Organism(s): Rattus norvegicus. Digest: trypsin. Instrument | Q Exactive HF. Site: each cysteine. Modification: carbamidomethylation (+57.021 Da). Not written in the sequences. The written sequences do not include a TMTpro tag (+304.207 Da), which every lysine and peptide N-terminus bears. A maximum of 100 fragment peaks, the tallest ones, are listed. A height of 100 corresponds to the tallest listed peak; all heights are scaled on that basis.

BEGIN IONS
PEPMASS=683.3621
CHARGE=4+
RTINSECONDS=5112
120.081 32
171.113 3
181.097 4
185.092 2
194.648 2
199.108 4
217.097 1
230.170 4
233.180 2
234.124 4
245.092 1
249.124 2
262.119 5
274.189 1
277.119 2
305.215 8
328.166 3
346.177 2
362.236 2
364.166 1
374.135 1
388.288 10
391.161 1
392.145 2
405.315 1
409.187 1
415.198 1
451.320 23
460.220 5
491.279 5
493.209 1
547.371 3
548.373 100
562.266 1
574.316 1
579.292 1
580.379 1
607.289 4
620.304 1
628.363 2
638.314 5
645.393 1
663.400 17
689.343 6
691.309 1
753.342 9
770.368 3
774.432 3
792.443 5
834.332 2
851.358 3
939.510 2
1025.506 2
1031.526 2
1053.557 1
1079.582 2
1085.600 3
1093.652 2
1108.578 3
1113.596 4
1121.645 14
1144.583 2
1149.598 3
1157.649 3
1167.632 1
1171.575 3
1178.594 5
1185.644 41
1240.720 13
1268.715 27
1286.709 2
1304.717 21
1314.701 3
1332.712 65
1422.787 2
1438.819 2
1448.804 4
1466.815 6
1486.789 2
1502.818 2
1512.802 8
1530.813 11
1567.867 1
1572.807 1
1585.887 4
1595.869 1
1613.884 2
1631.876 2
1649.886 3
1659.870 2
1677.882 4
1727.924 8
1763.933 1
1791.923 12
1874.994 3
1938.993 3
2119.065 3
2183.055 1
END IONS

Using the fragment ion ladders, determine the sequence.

With m/z 683.3621 and charge 4+, the precursor has a neutral mass of 2729.419 Da.

y ions in order from the C-terminus, measured from water plus a proton (19.018):
y1 451.320: +432.302 = K(+304.21)
y2 548.373: +97.053 = P
y3 663.400: +115.027 = D
y4 792.443: +129.043 = E
y5 939.510: +147.067 = F
y6 1053.557: +114.047 = N
The gap from the last y ion to the whole peptide (MH+) is 1676.87, which corresponds to residues not identified by this step

From a start of one proton (1.007), the b ions read from the N-terminal end:
b1 362.236: +361.229 = G with the terminal +304.21
b2 491.279: +129.043 = E
b3 638.314: +147.035 = M(+15.99)
b4 753.342: +115.028 = D
b5 1185.644: +432.302 = K(+304.21)
b6 1332.712: +147.068 = F
b8 1530.813: +198.101 = a gap that may be P + T (this step gives no order)
b9 1677.882: +147.069 = F
b10 1791.923: +114.041 = N
b11 1938.993: +147.070 = F
b13 2183.055: +244.062 = a gap that may be D + E (this step gives no order)
Last b ion to whole peptide (MH+, less water): 529.36 = a gap that may be K(+304.21) + P (this step gives no order)

These steps get as far as GEM[Oxidation]DKF<gap 198.101>FNFEDPK, leaving the gaps open.

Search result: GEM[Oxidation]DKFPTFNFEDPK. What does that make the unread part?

- PT: calculated 198.100, observed 198.101
Its calculated mass is 2729.419 Da, and the precursor gives 2729.419.

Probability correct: 0.99
Peak labels: {"120.08": "imm. F", "171.11": "int(PT-CO)", "181.10": "int(PT-H2O)", "199.11": "int(PT)", "234.12": "int(FN-CO)", "249.12": "int(TF)", "262.12": "int(FN)", "277.12": "int(FE)", "305.22": "whole tag", "328.17": "int(FPT-H2O)", "346.18": "int(FPT)", "362.24": "b1", "374.14": "int(FED-H2O)", "391.16": "int(NFE)", "392.15": "int(FED)", "409.19": "int(FNF)", "451.32": "y1", "460.22": "int(PTFN)", "491.28": "b2", "548.37": "y2", "574.32": "b3-CH4SO", "580.38": "int(KF)", "607.29": "int(PTFNF)", "620.30": "b3-H2O", "638.31": "b3", "645.39": "y3-H2O", "663.40": "y3", "689.34": "b4-CH4SO", "753.34": "b4", "774.43": "y4-H2O", "792.44": "y4", "939.51": "y5", "1053.56": "y6", "1121.65": "b5-CH4SO", "1157.65": "a5", "1167.63": "b5-H2O", "1185.64": "b5", "1268.72": "b6-CH4SO", "1304.72": "a6", "1314.70": "b6-H2O", "1332.71": "b6", "1466.82": "b8-CH4SO", "1502.82": "a8", "1512.80": "b8-H2O", "1530.81": "b8", "1613.88": "b9-CH4SO", "1649.89": "a9", "1659.87": "b9-H2O", "1677.88": "b9", "1727.92": "b10-CH4SO", "1763.93": "a10", "1791.92": "b10", "1874.99": "b11-CH4SO", "1938.99": "b11", "2119.07": "b13-CH4SO", "2183.06": "b13"}